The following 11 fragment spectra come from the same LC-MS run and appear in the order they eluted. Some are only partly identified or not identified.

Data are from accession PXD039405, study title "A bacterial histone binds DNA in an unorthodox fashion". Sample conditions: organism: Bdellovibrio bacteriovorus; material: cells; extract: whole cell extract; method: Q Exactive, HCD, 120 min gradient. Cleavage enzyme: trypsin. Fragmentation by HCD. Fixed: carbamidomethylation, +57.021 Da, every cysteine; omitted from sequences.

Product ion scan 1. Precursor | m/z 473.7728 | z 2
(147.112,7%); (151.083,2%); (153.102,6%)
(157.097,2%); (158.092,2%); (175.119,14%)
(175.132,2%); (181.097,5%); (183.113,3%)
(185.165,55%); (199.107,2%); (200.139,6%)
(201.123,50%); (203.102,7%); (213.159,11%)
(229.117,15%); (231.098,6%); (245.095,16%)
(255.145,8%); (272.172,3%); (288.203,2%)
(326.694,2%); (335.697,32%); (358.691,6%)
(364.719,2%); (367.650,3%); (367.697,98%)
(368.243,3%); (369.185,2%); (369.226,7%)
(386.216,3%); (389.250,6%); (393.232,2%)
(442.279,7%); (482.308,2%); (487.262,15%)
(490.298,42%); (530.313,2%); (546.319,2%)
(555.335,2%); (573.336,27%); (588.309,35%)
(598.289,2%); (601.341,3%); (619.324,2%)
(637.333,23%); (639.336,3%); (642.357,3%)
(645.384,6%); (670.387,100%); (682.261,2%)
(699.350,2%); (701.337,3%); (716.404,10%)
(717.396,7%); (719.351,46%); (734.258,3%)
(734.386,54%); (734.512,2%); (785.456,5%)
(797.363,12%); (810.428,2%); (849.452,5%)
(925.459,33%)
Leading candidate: LVPM(+15.99)TTIR
How sure: 99%
PTMs: oxidation on M4
Molecular formula: C41H75N11O12S
Precursor error: -0.7 ppm
Share of listed intensity explained: 56%
Taxon: Bdellovibrio bacteriovorus
Fragment annotation:
(147.112,7%) = ?; (151.083,2%) = ?; (153.102,6%) = ?
(157.097,2%) = ?; (158.092,2%) = y1-NH3; (175.119,14%) = y1
(175.132,2%) = ?; (181.097,5%) = ?; (183.113,3%) = ?
(185.165,55%) = a2; (199.107,2%) = ?; (200.139,6%) = ?
(201.123,50%) = ?; (203.102,7%) = ?; (213.159,11%) = b2
(229.117,15%) = ?; (231.098,6%) = ?; (245.095,16%) = ?
(255.145,8%) = ?; (272.172,3%) = ?; (288.203,2%) = y2
(326.694,2%) = ?; (335.697,32%) = y6-CH4SO^2+; (358.691,6%) = y6-H2O^2+
(364.719,2%) = ?; (367.650,3%) = ?; (367.697,98%) = y6^2+
(368.243,3%) = ?; (369.185,2%) = ?; (369.226,7%) = ?
(386.216,3%) = ?; (389.250,6%) = y3; (393.232,2%) = ?
(442.279,7%) = ?; (482.308,2%) = ?; (487.262,15%) = ?
(490.298,42%) = y4; (530.313,2%) = ?; (546.319,2%) = ?
(555.335,2%) = ?; (573.336,27%) = y5-CH4SO; (588.309,35%) = ?
(598.289,2%) = ?; (601.341,3%) = ?; (619.324,2%) = y5-H2O
(637.333,23%) = y5; (639.336,3%) = ?; (642.357,3%) = ?
(645.384,6%) = ?; (670.387,100%) = y6-CH4SO; (682.261,2%) = ?
(699.350,2%) = ?; (701.337,3%) = ?; (716.404,10%) = ?
(717.396,7%) = ?; (719.351,46%) = ?; (734.258,3%) = ?
(734.386,54%) = y6; (734.512,2%) = ?; (785.456,5%) = ?
(797.363,12%) = ?; (810.428,2%) = ?; (849.452,5%) = ?
(925.459,33%) = ?

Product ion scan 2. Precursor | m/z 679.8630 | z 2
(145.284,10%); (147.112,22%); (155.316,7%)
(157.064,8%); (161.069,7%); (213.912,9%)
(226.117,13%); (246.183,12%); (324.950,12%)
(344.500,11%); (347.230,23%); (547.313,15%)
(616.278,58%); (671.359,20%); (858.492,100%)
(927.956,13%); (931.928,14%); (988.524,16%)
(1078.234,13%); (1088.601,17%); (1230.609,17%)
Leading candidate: KDQEPTLAESLK
How sure: 90%
PTMs: none
Molecular formula: C58H99N15O22
Precursor error: +1.9 ppm
Share of listed intensity explained: 50%
Taxon: Bdellovibrio bacteriovorus
Fragment annotation:
(145.284,10%) = ?; (147.112,22%) = y1; (155.316,7%) = ?
(157.064,8%) = ?; (161.069,7%) = ?; (213.912,9%) = ?
(226.117,13%) = b2-H2O; (246.183,12%) = ?; (324.950,12%) = ?
(344.500,11%) = ?; (347.230,23%) = y3; (547.313,15%) = y5
(616.278,58%) = ?; (671.359,20%) = prec-NH3^2+; (858.492,100%) = y8
(927.956,13%) = ?; (931.928,14%) = ?; (988.524,16%) = ?
(1078.234,13%) = ?; (1088.601,17%) = ?; (1230.609,17%) = y11

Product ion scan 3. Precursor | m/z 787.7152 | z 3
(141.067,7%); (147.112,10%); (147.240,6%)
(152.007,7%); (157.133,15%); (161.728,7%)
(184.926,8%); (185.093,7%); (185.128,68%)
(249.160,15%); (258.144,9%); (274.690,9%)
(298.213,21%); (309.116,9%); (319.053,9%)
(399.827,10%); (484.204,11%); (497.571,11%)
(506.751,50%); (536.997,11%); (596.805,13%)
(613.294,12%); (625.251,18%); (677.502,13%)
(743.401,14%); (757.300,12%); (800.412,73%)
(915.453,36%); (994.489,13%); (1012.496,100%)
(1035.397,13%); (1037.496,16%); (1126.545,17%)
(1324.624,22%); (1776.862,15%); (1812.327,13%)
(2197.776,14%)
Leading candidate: LALYEM(+15.99)GKDPTNPDGPEEIQK
How sure: 90%
PTMs: oxidation on M6
Molecular formula: C102H161N25O37S
Precursor error: +1.3 ppm
Share of listed intensity explained: 68%
Taxon: Bdellovibrio bacteriovorus
Fragment annotation:
(141.067,7%) = ?; (147.112,10%) = y1; (147.240,6%) = ?
(152.007,7%) = ?; (157.133,15%) = a2; (161.728,7%) = ?
(184.926,8%) = ?; (185.093,7%) = ?; (185.128,68%) = b2
(249.160,15%) = ?; (258.144,9%) = y2-NH3; (274.690,9%) = ?
(298.213,21%) = b3; (309.116,9%) = ?; (319.053,9%) = ?
(399.827,10%) = ?; (484.204,11%) = ?; (497.571,11%) = ?
(506.751,50%) = y9^2+; (536.997,11%) = ?; (596.805,13%) = ?
(613.294,12%) = ?; (625.251,18%) = internal-PDGPEE; (677.502,13%) = ?
(743.401,14%) = y6; (757.300,12%) = ?; (800.412,73%) = y7
(915.453,36%) = y8; (994.489,13%) = y9-H2O; (1012.496,100%) = y9
(1035.397,13%) = ?; (1037.496,16%) = b9; (1126.545,17%) = y10
(1324.624,22%) = y12; (1776.862,15%) = ?; (1812.327,13%) = ?
(2197.776,14%) = ?

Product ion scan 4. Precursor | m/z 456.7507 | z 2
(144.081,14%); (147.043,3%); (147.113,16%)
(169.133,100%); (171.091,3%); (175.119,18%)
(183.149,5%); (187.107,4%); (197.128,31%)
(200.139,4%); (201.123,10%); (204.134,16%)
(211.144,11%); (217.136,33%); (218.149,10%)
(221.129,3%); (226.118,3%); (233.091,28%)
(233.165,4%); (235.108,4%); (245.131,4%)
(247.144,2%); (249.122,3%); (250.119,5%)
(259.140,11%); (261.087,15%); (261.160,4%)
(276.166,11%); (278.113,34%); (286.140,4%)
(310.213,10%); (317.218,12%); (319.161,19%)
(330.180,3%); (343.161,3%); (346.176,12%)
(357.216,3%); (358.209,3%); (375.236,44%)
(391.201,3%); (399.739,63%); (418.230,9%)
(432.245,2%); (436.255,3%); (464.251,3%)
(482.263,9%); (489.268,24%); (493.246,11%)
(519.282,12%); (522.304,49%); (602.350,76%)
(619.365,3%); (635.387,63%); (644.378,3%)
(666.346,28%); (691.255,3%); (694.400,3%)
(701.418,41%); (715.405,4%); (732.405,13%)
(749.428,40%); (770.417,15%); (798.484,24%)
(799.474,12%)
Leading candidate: YNLFVTR
How sure: 99%
PTMs: none
Molecular formula: C43H65N11O11
Precursor error: +0.4 ppm
Share of listed intensity explained: 30%
Taxon: Bdellovibrio bacteriovorus
Fragment annotation:
(144.081,14%) = ?; (147.043,3%) = ?; (147.113,16%) = ?
(169.133,100%) = ?; (171.091,3%) = ?; (175.119,18%) = y1
(183.149,5%) = ?; (187.107,4%) = ?; (197.128,31%) = ?
(200.139,4%) = ?; (201.123,10%) = ?; (204.134,16%) = ?
(211.144,11%) = ?; (217.136,33%) = ?; (218.149,10%) = ?
(221.129,3%) = ?; (226.118,3%) = ?; (233.091,28%) = ?
(233.165,4%) = ?; (235.108,4%) = ?; (245.131,4%) = ?
(247.144,2%) = ?; (249.122,3%) = ?; (250.119,5%) = a2
(259.140,11%) = y2-NH3; (261.087,15%) = b2-NH3; (261.160,4%) = ?
(276.166,11%) = y2; (278.113,34%) = b2; (286.140,4%) = ?
(310.213,10%) = ?; (317.218,12%) = ?; (319.161,19%) = ?
(330.180,3%) = ?; (343.161,3%) = ?; (346.176,12%) = ?
(357.216,3%) = ?; (358.209,3%) = y3-NH3; (375.236,44%) = y3
(391.201,3%) = b3; (399.739,63%) = ?; (418.230,9%) = ?
(432.245,2%) = ?; (436.255,3%) = ?; (464.251,3%) = ?
(482.263,9%) = ?; (489.268,24%) = ?; (493.246,11%) = ?
(519.282,12%) = ?; (522.304,49%) = y4; (602.350,76%) = ?
(619.365,3%) = ?; (635.387,63%) = y5; (644.378,3%) = ?
(666.346,28%) = ?; (691.255,3%) = ?; (694.400,3%) = ?
(701.418,41%) = ?; (715.405,4%) = ?; (732.405,13%) = y6-NH3
(749.428,40%) = y6; (770.417,15%) = ?; (798.484,24%) = ?
(799.474,12%) = ?
Probably co-isolated: IPVLGDVAK (2+, m/z 456.28): 147.113 is y1; 211.144 is b2; 218.149 is y2; 310.213 is b3; 317.218 is y3; 432.245 is y4; 489.268 is y5; 602.350 is y6; 701.418 is y7

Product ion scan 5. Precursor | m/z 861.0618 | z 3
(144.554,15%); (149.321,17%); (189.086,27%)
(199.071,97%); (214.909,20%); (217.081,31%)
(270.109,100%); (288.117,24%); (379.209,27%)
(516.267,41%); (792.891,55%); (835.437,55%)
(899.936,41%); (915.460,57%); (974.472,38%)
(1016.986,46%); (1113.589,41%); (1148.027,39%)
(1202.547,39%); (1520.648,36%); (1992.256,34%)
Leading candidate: DTASSSSFNTGGGPSDHYLALHFGR
How sure: 90%
PTMs: none
Molecular formula: C111H161N33O39
Precursor error: +0.2 ppm
Share of listed intensity explained: 54%
Taxon: Bdellovibrio bacteriovorus
Fragment annotation:
(144.554,15%) = ?; (149.321,17%) = ?; (189.086,27%) = a2
(199.071,97%) = b2-H2O; (214.909,20%) = ?; (217.081,31%) = b2
(270.109,100%) = b3-H2O; (288.117,24%) = b3; (379.209,27%) = y3
(516.267,41%) = y4; (792.891,55%) = ?; (835.437,55%) = ?
(899.936,41%) = y17^2+; (915.460,57%) = ?; (974.472,38%) = ?
(1016.986,46%) = y19^2+; (1113.589,41%) = y9; (1148.027,39%) = ?
(1202.547,39%) = ?; (1520.648,36%) = ?; (1992.256,34%) = ?

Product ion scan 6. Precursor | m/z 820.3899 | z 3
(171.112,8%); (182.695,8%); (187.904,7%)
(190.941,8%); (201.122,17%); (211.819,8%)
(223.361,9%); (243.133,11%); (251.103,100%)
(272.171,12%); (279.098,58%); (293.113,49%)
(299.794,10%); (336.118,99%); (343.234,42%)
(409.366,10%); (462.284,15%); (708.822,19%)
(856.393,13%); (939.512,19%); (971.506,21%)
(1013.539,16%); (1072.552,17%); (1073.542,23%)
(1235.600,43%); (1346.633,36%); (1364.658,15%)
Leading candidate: DYGVTGFEGGIQYTGDGYVHPVK
How sure: 90%
PTMs: none
Molecular formula: C112H159N27O36
Precursor error: +1.5 ppm
Share of listed intensity explained: 66%
Taxon: Bdellovibrio bacteriovorus
Fragment annotation:
(171.112,8%) = internal-GI; (182.695,8%) = ?; (187.904,7%) = ?
(190.941,8%) = ?; (201.122,17%) = internal-VT; (211.819,8%) = ?
(223.361,9%) = ?; (243.133,11%) = ?; (251.103,100%) = a2
(272.171,12%) = ?; (279.098,58%) = b2; (293.113,49%) = ?
(299.794,10%) = ?; (336.118,99%) = b3; (343.234,42%) = y3
(409.366,10%) = ?; (462.284,15%) = y4-H2O; (708.822,19%) = ?
(856.393,13%) = ?; (939.512,19%) = ?; (971.506,21%) = y9
(1013.539,16%) = ?; (1072.552,17%) = y10; (1073.542,23%) = ?
(1235.600,43%) = y11; (1346.633,36%) = y12-NH3; (1364.658,15%) = ?

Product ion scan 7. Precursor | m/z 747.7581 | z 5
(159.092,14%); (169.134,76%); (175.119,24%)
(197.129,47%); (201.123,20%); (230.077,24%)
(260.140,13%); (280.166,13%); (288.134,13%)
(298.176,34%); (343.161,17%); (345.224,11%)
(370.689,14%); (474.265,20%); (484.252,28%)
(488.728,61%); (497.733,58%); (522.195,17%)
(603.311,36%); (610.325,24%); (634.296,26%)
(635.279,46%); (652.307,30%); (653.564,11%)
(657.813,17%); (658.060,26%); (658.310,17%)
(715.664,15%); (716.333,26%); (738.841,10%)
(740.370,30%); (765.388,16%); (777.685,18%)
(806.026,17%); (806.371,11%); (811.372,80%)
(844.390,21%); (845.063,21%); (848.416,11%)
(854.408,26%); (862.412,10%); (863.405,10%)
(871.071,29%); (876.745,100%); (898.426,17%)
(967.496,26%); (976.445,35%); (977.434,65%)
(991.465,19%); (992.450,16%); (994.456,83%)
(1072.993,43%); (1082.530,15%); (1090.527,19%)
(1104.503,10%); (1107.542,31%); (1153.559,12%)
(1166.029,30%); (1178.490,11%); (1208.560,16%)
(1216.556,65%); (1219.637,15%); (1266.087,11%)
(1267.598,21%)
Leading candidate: QESHGLINDIPVTWYADRDWANADLNHEEAVR
How sure: 99%
PTMs: none
Molecular formula: C163H240N48O54
Precursor error: +0.8 ppm
Share of listed intensity explained: 83%
Taxon: Bdellovibrio bacteriovorus
Fragment annotation:
(159.092,14%) = imm W; (169.134,76%) = internal-PV-CO; (175.119,24%) = y1
(197.129,47%) = internal-PV; (201.123,20%) = internal-VT; (230.077,24%) = internal-ND
(260.140,13%) = internal-TW-CO; (280.166,13%) = internal-PVT-H2O; (288.134,13%) = internal-TW
(298.176,34%) = internal-PVT; (343.161,17%) = internal-IND; (345.224,11%) = y3
(370.689,14%) = y6^2+; (474.265,20%) = y4; (484.252,28%) = y8^2+
(488.728,61%) = b9-H2O^2+; (497.733,58%) = b9^2+; (522.195,17%) = b5-NH3
(603.311,36%) = y5; (610.325,24%) = ?; (634.296,26%) = y11^2+
(635.279,46%) = b6-NH3; (652.307,30%) = b6; (653.564,11%) = ?
(657.813,17%) = ?; (658.060,26%) = ?; (658.310,17%) = ?
(715.664,15%) = y18^3+; (716.333,26%) = ?; (738.841,10%) = ?
(740.370,30%) = y6; (765.388,16%) = b7; (777.685,18%) = y19^3+
(806.026,17%) = ?; (806.371,11%) = ?; (811.372,80%) = y20^3+
(844.390,21%) = y21^3+; (845.063,21%) = ?; (848.416,11%) = ?
(854.408,26%) = y7; (862.412,10%) = b8-NH3; (863.405,10%) = ?
(871.071,29%) = ?; (876.745,100%) = y22^3+; (898.426,17%) = y15^2+
(967.496,26%) = y8; (976.445,35%) = b9-H2O; (977.434,65%) = b9-NH3
(991.465,19%) = y17^2+; (992.450,16%) = ?; (994.456,83%) = b9
(1072.993,43%) = y18^2+; (1082.530,15%) = y9; (1090.527,19%) = b10-NH3
(1104.503,10%) = ?; (1107.542,31%) = b10; (1153.559,12%) = y10
(1166.029,30%) = y19^2+; (1178.490,11%) = ?; (1208.560,16%) = ?
(1216.556,65%) = y20^2+; (1219.637,15%) = ?; (1266.087,11%) = y21^2+
(1267.598,21%) = y11

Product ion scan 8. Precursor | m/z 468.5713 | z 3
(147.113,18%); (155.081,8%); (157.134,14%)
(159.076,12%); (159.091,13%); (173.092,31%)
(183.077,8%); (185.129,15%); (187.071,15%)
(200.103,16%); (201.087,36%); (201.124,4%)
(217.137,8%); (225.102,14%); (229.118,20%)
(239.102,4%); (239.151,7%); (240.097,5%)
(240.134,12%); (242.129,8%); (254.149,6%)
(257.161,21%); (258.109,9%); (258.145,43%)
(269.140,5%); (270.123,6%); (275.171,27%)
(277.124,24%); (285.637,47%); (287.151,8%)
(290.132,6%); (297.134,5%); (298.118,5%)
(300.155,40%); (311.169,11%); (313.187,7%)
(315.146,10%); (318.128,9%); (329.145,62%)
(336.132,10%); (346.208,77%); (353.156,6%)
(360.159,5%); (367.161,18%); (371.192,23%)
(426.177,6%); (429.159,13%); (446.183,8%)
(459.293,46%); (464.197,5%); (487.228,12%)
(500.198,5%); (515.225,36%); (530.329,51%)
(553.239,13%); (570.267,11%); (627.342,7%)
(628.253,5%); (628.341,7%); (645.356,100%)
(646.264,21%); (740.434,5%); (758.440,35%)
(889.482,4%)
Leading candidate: AEQWMLDALAQK
How sure: 50%
Other possibilities: AEQWMIDALAQK, 50%
Fragment annotation under the best match:
(147.113,18%) = y1; (155.081,8%) = ?; (157.134,14%) = internal-AL-CO
(159.076,12%) = internal-DA-CO; (159.091,13%) = imm W; (173.092,31%) = a2
(183.077,8%) = b2-H2O; (185.129,15%) = internal-AL; (187.071,15%) = internal-DA
(200.103,16%) = internal-AQ; (201.087,36%) = b2; (201.124,4%) = internal-LD-CO
(217.137,8%) = ?; (225.102,14%) = ?; (229.118,20%) = internal-LD
(239.102,4%) = ?; (239.151,7%) = ?; (240.097,5%) = internal-EQ-H2O
(240.134,12%) = ?; (242.129,8%) = ?; (254.149,6%) = ?
(257.161,21%) = y2-H2O; (258.109,9%) = internal-EQ; (258.145,43%) = y2-NH3
(269.140,5%) = ?; (270.123,6%) = ?; (275.171,27%) = y2
(277.124,24%) = ?; (285.637,47%) = ?; (287.151,8%) = internal-QW-CO
(290.132,6%) = internal-WM-CO; (297.134,5%) = ?; (298.118,5%) = ?
(300.155,40%) = internal-LDA; (311.169,11%) = ?; (313.187,7%) = internal-LAQ
(315.146,10%) = internal-QW; (318.128,9%) = internal-WM; (329.145,62%) = b3
(336.132,10%) = ?; (346.208,77%) = y3; (353.156,6%) = ?
(360.159,5%) = internal-MLD; (367.161,18%) = ?; (371.192,23%) = internal-DALA
(426.177,6%) = ?; (429.159,13%) = ?; (446.183,8%) = internal-QWM
(459.293,46%) = y4; (464.197,5%) = ?; (487.228,12%) = a4
(500.198,5%) = ?; (515.225,36%) = b4; (530.329,51%) = y5
(553.239,13%) = ?; (570.267,11%) = ?; (627.342,7%) = y6-H2O
(628.253,5%) = b5-H2O; (628.341,7%) = ?; (645.356,100%) = y6
(646.264,21%) = b5; (740.434,5%) = y7-H2O; (758.440,35%) = y7
(889.482,4%) = y8

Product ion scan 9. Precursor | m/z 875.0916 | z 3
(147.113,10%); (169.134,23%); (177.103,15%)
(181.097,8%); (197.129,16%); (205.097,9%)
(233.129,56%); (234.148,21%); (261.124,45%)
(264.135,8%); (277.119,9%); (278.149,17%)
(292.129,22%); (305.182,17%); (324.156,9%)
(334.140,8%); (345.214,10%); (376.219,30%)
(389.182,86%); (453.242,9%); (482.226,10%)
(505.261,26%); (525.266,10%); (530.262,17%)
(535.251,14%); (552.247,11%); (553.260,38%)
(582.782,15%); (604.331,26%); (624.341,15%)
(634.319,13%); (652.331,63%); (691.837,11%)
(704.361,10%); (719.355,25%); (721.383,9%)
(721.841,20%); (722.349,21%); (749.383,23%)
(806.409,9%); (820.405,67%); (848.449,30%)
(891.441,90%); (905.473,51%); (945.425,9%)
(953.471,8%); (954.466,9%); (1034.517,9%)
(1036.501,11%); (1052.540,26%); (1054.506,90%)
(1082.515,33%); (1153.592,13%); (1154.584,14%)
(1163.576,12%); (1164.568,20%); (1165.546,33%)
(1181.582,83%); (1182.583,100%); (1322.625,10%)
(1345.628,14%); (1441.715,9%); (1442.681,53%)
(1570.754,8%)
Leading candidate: VPPEGTAPVGFEPYQYATDVEAASK
How sure: 98%
PTMs: none
Molecular formula: C119H175N27O40
Precursor error: +1.5 ppm
Share of listed intensity explained: 85%
Taxon: Bdellovibrio bacteriovorus
Fragment annotation:
(147.113,10%) = y1; (169.134,23%) = a2; (177.103,15%) = internal-GF-CO
(181.097,8%) = ?; (197.129,16%) = b2; (205.097,9%) = internal-GF
(233.129,56%) = internal-PY-CO; (234.148,21%) = y2; (261.124,45%) = internal-PY
(264.135,8%) = internal-YQ-CO; (277.119,9%) = internal-FE; (278.149,17%) = ?
(292.129,22%) = internal-YQ; (305.182,17%) = y3; (324.156,9%) = internal-PPE
(334.140,8%) = internal-GFE; (345.214,10%) = ?; (376.219,30%) = y4
(389.182,86%) = internal-PYQ; (453.242,9%) = ?; (482.226,10%) = internal-PPEGT
(505.261,26%) = y5; (525.266,10%) = ?; (530.262,17%) = internal-PVGFE
(535.251,14%) = ?; (552.247,11%) = internal-PYQY; (553.260,38%) = internal-PPEGTA
(582.782,15%) = y11-H2O^2+; (604.331,26%) = y6; (624.341,15%) = ?
(634.319,13%) = b7-H2O; (652.331,63%) = b7; (691.837,11%) = ?
(704.361,10%) = ?; (719.355,25%) = y7; (721.383,9%) = a8
(721.841,20%) = y13^2+; (722.349,21%) = y13^2+ isotope; (749.383,23%) = b8
(806.409,9%) = ?; (820.405,67%) = y8; (848.449,30%) = b9
(891.441,90%) = y9; (905.473,51%) = b10; (945.425,9%) = ?
(953.471,8%) = ?; (954.466,9%) = ?; (1034.517,9%) = ?
(1036.501,11%) = y10-H2O; (1052.540,26%) = b11; (1054.506,90%) = y10
(1082.515,33%) = ?; (1153.592,13%) = a12; (1154.584,14%) = ?
(1163.576,12%) = b12-H2O; (1164.568,20%) = ?; (1165.546,33%) = y22^2+
(1181.582,83%) = b12; (1182.583,100%) = b12 isotope; (1322.625,10%) = ?
(1345.628,14%) = y12; (1441.715,9%) = ?; (1442.681,53%) = y13
(1570.754,8%) = ?

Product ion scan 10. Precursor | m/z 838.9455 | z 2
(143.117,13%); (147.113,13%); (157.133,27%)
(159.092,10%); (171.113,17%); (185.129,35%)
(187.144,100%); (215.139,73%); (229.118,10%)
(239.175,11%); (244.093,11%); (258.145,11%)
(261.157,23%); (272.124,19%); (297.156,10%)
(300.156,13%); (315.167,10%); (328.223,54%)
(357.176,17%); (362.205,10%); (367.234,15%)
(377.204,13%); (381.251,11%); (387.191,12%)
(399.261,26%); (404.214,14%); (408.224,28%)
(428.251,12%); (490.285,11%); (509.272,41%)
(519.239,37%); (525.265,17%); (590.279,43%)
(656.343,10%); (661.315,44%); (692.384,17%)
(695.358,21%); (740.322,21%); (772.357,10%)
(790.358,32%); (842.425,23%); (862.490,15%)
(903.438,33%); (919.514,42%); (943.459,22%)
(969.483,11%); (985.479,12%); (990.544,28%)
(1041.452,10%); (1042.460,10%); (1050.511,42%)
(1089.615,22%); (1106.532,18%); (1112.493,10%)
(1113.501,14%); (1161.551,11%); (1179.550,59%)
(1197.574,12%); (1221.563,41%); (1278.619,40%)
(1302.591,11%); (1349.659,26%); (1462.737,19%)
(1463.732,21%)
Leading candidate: TILAVEFLEAADQEK
How sure: 90%
PTMs: none
Molecular formula: C75H121N17O26
Precursor error: +5.7 ppm
Share of listed intensity explained: 54%
Taxon: Bdellovibrio bacteriovorus
Fragment annotation:
(143.117,13%) = internal-AV-CO; (147.113,13%) = y1; (157.133,27%) = ?
(159.092,10%) = ?; (171.113,17%) = internal-AV; (185.129,35%) = ?
(187.144,100%) = a2; (215.139,73%) = b2; (229.118,10%) = internal-VE
(239.175,11%) = ?; (244.093,11%) = internal-DQ; (258.145,11%) = y2-H2O
(261.157,23%) = ?; (272.124,19%) = internal-EAA; (297.156,10%) = ?
(300.156,13%) = ?; (315.167,10%) = ?; (328.223,54%) = b3
(357.176,17%) = ?; (362.205,10%) = ?; (367.234,15%) = ?
(377.204,13%) = ?; (381.251,11%) = b4-H2O; (387.191,12%) = y3-NH3
(399.261,26%) = b4; (404.214,14%) = y3; (408.224,28%) = ?
(428.251,12%) = ?; (490.285,11%) = ?; (509.272,41%) = ?
(519.239,37%) = y4; (525.265,17%) = ?; (590.279,43%) = y5
(656.343,10%) = ?; (661.315,44%) = y6; (692.384,17%) = ?
(695.358,21%) = ?; (740.322,21%) = ?; (772.357,10%) = ?
(790.358,32%) = y7; (842.425,23%) = ?; (862.490,15%) = ?
(903.438,33%) = y8; (919.514,42%) = ?; (943.459,22%) = ?
(969.483,11%) = ?; (985.479,12%) = ?; (990.544,28%) = ?
(1041.452,10%) = ?; (1042.460,10%) = ?; (1050.511,42%) = y9
(1089.615,22%) = ?; (1106.532,18%) = ?; (1112.493,10%) = ?
(1113.501,14%) = ?; (1161.551,11%) = y10-H2O; (1179.550,59%) = y10
(1197.574,12%) = ?; (1221.563,41%) = ?; (1278.619,40%) = y11
(1302.591,11%) = ?; (1349.659,26%) = y12; (1462.737,19%) = y13
(1463.732,21%) = y13 isotope
Probably co-isolated: LADGVDYTFWTFGGK (2+, m/z 838.90): 185.129 is b2; 261.157 is y3; 300.156 is b3; 357.176 is b4; 408.224 is y4; 509.272 is y5; 1106.532 is y9; 1221.563 is y10

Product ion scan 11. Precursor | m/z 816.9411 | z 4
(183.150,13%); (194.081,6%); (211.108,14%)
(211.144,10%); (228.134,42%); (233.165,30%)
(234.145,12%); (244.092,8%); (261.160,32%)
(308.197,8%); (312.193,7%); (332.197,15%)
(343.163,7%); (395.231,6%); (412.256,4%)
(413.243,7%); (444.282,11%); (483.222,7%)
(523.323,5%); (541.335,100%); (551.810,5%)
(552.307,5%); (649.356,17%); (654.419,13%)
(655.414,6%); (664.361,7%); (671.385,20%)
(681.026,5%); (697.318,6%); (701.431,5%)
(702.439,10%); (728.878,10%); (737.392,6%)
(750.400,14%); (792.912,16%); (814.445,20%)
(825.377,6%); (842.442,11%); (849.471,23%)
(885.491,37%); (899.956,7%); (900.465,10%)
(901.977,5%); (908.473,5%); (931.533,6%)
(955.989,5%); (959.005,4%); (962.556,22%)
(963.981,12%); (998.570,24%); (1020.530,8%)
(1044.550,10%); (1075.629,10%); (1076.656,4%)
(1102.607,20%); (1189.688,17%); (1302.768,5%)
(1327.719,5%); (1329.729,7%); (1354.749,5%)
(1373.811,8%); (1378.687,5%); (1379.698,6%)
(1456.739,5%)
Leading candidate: VQPLTLANALHGNPQEQVDQLLACLPPISK
How sure: 90%
PTMs: only the fixed ones
Molecular formula: C144H238N40O44S
Precursor error: +0.5 ppm
Share of listed intensity explained: 43%
Taxon: Bdellovibrio bacteriovorus
Fragment annotation:
(183.150,13%) = ?; (194.081,6%) = ?; (211.108,14%) = b2-NH3
(211.144,10%) = ?; (228.134,42%) = b2; (233.165,30%) = ?
(234.145,12%) = y2; (244.092,8%) = ?; (261.160,32%) = ?
(308.197,8%) = internal-LPP; (312.193,7%) = internal-PLT; (332.197,15%) = ?
(343.163,7%) = internal-QVD; (395.231,6%) = internal-PPIS; (412.256,4%) = ?
(413.243,7%) = ?; (444.282,11%) = y4; (483.222,7%) = internal-PQEQ
(523.323,5%) = y5-H2O; (541.335,100%) = y5; (551.810,5%) = ?
(552.307,5%) = ?; (649.356,17%) = ?; (654.419,13%) = y6
(655.414,6%) = ?; (664.361,7%) = ?; (671.385,20%) = ?
(681.026,5%) = ?; (697.318,6%) = internal-PQEQVD; (701.431,5%) = ?
(702.439,10%) = ?; (728.878,10%) = ?; (737.392,6%) = ?
(750.400,14%) = ?; (792.912,16%) = ?; (814.445,20%) = y7
(825.377,6%) = ?; (842.442,11%) = b16^2+; (849.471,23%) = ?
(885.491,37%) = y8; (899.956,7%) = ?; (900.465,10%) = ?
(901.977,5%) = ?; (908.473,5%) = ?; (931.533,6%) = ?
(955.989,5%) = ?; (959.005,4%) = ?; (962.556,22%) = ?
(963.981,12%) = ?; (998.570,24%) = y9; (1020.530,8%) = ?
(1044.550,10%) = ?; (1075.629,10%) = ?; (1076.656,4%) = ?
(1102.607,20%) = ?; (1189.688,17%) = ?; (1302.768,5%) = ?
(1327.719,5%) = ?; (1329.729,7%) = b13; (1354.749,5%) = y12
(1373.811,8%) = ?; (1378.687,5%) = ?; (1379.698,6%) = ?
(1456.739,5%) = ?